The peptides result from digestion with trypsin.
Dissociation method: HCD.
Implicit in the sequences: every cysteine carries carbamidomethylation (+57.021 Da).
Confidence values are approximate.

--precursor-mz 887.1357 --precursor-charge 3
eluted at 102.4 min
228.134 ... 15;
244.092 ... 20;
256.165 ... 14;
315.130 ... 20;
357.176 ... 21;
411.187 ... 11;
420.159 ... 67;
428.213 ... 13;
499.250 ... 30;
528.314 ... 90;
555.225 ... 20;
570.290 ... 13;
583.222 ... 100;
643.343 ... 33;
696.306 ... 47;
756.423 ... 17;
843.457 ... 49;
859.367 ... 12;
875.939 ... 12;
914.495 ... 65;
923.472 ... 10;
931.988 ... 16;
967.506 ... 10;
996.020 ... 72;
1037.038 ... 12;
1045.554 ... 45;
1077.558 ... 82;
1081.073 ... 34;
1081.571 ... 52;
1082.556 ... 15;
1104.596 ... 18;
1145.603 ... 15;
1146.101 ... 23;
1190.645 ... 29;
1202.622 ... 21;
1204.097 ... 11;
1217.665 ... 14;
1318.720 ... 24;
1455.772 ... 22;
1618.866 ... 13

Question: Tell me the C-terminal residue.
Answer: Lysine, symbol K.

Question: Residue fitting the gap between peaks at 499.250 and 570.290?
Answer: With a residue mass of 71.037, alanine (A) matches the gap of 71.040.

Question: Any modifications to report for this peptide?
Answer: Yes, as follows: carbamylation on the N-terminus.

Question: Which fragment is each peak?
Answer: 228.134 (int. AVG), 256.165 (b(2)), 315.130 (int. NEA), 357.176 (int. LNE), 428.213 (int. LNEA), 499.250 (b(4)), 570.290 (b(5)), 923.472 (y(15)-NH3++), 931.988 (y(15)++), 967.506 (y(16)++), 996.020 (y(17)++), 1037.038 (y(18)-NH3++), 1045.554 (y(18)++), 1081.073 (y(19)++), 1081.571 (y(19)++ M+1), 1104.596 (y(9)), 1145.603 (y(20)++), 1146.101 (y(20)++ M+1), 1202.622 (y(21)++), 1217.665 (y(10)), 1318.720 (y(11)), 1455.772 (y(12)), 1618.866 (y(13))

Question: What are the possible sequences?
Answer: (carb)-VLNEAVGALMYHTITLTREDLEK, probability 0.99

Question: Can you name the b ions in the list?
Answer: b2, b4 and b5.

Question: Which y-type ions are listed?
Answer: y9, y10, y11, y12, y13, y15, y16, y17, y18, y19, y20 and y21.